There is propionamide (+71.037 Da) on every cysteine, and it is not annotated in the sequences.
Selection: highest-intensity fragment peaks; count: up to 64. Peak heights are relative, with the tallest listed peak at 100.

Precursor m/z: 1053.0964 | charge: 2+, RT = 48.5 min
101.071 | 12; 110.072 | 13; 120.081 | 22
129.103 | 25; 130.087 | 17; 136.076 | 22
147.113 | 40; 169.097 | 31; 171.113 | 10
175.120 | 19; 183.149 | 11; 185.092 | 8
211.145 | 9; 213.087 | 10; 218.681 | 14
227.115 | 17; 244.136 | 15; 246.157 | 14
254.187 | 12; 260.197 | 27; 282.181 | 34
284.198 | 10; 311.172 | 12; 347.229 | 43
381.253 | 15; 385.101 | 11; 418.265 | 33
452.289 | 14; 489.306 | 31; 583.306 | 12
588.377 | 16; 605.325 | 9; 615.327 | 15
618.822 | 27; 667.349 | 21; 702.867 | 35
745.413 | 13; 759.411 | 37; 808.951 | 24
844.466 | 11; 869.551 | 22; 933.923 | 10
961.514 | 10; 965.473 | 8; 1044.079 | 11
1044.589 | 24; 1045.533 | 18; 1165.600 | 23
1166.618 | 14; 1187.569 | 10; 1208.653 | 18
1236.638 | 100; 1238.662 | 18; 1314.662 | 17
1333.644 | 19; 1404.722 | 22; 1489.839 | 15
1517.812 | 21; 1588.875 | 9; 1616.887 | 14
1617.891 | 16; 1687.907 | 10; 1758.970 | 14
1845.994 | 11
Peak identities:
147.113 → y1
260.197 → y2
347.229 → y3
418.265 → y4
489.306 → y5
588.377 → y6
869.551 → y9
244.136 → b2
965.473 → b8
1165.600 → b10
583.306 → b10++
1236.638 → b11
618.822 → b11++
667.349 → b12++
1404.722 → b13
702.867 → b13++
1517.812 → b14
759.411 → b14++
1616.887 → b15
808.951 → b15++
1687.907 → b16
844.466 → b16++
1758.970 → b17
1845.994 → b18
129.103 → y1-H2O
130.087 → y1-NH3
227.115 → b2-NH3
1044.079 → prec-H2O++
1044.589 → prec-NH3++
169.097 → int(AP)
171.113 → int(VA)
282.181 → int(LAP)
284.198 → int(AIV)
381.253 → int(PAIV)
452.289 → int(PAIVA)
120.081 → Imm-F
136.076 → Imm-Y
1617.891 → b15 13C
Likeliest peptide: SRPYLFSNSLAPAIVAASIK (very high)
Mods: none
Elemental formula: C97H157N25O27
Precursor mass error: +4.8 ppm
Observed mass: 2104.178 Da
Order not shown by the fragments: S1-R2, P3-N8, S9-L10

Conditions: enzyme=trypsin. Acquisition instrument: Q Exactive.